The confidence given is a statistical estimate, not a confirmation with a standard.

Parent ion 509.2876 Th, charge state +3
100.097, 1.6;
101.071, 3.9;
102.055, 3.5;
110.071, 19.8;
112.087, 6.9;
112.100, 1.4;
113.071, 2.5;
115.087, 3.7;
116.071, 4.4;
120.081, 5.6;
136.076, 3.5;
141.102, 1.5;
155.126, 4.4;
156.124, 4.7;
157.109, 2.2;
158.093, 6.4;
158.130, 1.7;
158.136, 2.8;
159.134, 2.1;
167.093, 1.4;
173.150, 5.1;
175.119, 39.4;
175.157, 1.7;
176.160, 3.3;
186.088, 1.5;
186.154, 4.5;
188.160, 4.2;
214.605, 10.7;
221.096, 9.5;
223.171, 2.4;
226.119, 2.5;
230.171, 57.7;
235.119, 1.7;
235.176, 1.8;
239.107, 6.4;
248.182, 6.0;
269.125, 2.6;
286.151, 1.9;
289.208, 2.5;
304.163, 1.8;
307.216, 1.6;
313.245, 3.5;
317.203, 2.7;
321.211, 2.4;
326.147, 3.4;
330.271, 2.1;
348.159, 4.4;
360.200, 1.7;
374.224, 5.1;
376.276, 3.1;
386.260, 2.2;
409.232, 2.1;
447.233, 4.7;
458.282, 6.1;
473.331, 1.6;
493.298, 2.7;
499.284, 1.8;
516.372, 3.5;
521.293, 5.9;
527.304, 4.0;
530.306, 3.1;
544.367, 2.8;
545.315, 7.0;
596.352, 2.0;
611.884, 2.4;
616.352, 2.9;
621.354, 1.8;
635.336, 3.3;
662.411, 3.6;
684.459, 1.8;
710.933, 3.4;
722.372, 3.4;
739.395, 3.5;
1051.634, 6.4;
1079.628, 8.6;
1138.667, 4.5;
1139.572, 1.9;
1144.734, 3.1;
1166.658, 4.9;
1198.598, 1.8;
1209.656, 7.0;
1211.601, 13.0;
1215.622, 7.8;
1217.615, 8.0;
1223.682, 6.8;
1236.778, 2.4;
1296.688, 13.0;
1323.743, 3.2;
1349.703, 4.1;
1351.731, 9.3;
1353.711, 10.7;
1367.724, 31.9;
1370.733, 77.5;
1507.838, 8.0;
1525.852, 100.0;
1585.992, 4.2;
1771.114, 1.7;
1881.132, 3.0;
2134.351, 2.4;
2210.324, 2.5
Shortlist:
* (+229.16)-SGFNSK(+229.16)SGQR (99%)
Mods: a TMT 6/10/11-plex tag on the N-terminus and a TMT 6/10/11-plex tag on K6
Error: -0.3 ppm
Cleavages seen: 9 of 9
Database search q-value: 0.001
Order not shown by the fragments: none
Annotated peaks:
Imm-Q: 101.071
Imm-R-NH3: 112.087
Imm-F: 120.081
y1-H2O+: 157.109
y1-NH3+: 158.093
y1+: 175.119
whole tag: 230.171
y2-NH3+: 286.151
a1+: 289.208
b1+: 317.203
y3+: 360.200
b2+: 374.224
y4+: 447.233
a3+: 493.298
b3+: 521.293
b4+: 635.336
b5+: 722.372
a6+: 1051.634
b6+: 1079.628
a7+: 1138.667
b7+: 1166.658
y9+: 1209.656
b8+: 1223.682
a9+: 1323.743
b9+: 1351.731
parent+: 1525.852

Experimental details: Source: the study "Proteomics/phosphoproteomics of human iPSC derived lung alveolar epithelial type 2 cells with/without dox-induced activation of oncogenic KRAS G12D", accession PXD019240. Organism: Homo sapiens. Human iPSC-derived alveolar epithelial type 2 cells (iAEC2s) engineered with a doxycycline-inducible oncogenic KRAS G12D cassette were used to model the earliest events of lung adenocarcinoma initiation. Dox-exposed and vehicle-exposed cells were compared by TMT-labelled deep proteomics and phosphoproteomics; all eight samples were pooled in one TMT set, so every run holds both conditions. Experimental condition: strain: iPSC line with NKX2-1 GFP and SFTPC tdTomato reporters; material: iPSC-derived alveolar epithelial type 2 cells; genotype: doxycycline-inducible KRAS G12D in AAVS1; extract: whole proteome; tmt mix: doxycycline vs vehicle. The protein sample was treated with trypsin for digestion. Instrument = Q Exactive HF-X. Fragments with a clear isotope pattern were recalculated as singly charged ions.